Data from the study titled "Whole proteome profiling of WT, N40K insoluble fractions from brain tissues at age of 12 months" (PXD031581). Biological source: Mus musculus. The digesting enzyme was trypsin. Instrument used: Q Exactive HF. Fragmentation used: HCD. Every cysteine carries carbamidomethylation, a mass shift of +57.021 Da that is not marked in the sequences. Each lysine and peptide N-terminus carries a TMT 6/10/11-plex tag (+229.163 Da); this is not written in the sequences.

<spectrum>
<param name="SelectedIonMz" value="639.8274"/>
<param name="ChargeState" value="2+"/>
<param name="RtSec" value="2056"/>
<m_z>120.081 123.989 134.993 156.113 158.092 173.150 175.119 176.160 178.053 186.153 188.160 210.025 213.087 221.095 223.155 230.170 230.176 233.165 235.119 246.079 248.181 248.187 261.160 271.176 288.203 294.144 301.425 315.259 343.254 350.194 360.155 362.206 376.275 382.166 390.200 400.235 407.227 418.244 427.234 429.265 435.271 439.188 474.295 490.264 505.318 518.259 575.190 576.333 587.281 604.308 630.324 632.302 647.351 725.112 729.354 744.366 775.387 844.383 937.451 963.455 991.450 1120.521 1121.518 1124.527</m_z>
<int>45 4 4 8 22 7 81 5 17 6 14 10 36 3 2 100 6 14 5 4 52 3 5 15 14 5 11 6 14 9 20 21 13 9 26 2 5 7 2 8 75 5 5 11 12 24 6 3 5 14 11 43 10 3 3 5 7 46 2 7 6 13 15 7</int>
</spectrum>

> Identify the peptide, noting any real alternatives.
1) CQNPDFLR (0.99)

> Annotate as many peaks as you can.
120.081 = imm F, 158.092 = y1-NH3, 175.119 = y1, 213.087 = PD internal, 230.170 = whole tag, 233.165 = FL-CO internal, 261.160 = FL internal, 271.176 = y2-NH3, 288.203 = y2, 360.155 = PDF internal, 362.206 = a1, 390.200 = b1, 418.244 = y3-NH3, 435.271 = y3, 490.264 = a2, 518.259 = b2, 604.308 = a3, 630.324 = y5-NH3, 632.302 = b3, 647.351 = y5, 729.354 = b4, 744.366 = y6-NH3, 844.383 = b5, 963.455 = a6, 991.450 = b6